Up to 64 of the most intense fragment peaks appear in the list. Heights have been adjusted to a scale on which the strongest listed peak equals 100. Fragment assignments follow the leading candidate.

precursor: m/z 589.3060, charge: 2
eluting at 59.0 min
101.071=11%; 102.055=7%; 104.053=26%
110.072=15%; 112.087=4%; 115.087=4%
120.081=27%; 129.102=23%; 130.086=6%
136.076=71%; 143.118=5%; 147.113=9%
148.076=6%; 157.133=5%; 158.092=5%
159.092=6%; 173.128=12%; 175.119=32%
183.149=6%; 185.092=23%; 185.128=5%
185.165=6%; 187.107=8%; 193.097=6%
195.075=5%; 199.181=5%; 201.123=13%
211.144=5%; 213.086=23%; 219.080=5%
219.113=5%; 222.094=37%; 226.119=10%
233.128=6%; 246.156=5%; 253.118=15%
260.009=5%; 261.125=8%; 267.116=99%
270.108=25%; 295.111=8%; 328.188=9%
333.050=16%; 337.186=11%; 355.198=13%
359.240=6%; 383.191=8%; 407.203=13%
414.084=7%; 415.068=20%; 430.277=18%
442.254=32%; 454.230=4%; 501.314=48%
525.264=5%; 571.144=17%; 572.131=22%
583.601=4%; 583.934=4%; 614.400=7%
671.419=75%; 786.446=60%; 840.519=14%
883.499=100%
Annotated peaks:
- 175.119: y1
- 246.156: y2
- 359.240: y3
- 430.277: y4
- 501.314: y5
- 614.400: y6
- 671.419: y7
- 786.446: y8
- 883.499: y9
- 442.254: y9 2+
- 295.111: b2
- 158.092: y1-NH3
- 267.116: a2
- 157.133: int. LA-CO
- 185.092: int. PD-CO
- 185.128: int. LA
- 213.086: int. PD
- 233.128: int. YP-CO
- 261.125: int. YP
- 270.108: int. PDG
- 383.191: int. PDGL
- 454.230: int. PDGLA
- 525.264: int. PDGLAA
- 104.053: imm. M
- 112.087: imm. R-NH3
- 136.076: imm. Y
Peptide candidates:
1. MYPDGLAALAR (99%)
Elemental formula: C52H84N14O15S | Mass error: +1.1 ppm | Explained intensity: 63% | Precursor neutral mass: 1176.597 Da | Order not fixed by the main ion series: M1-Y2

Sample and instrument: Sample organism: Drosophila melanogaster. Protease for the digest: trypsin. The peptide ions were fragmented by HCD; the mass spectrometer was Q Exactive.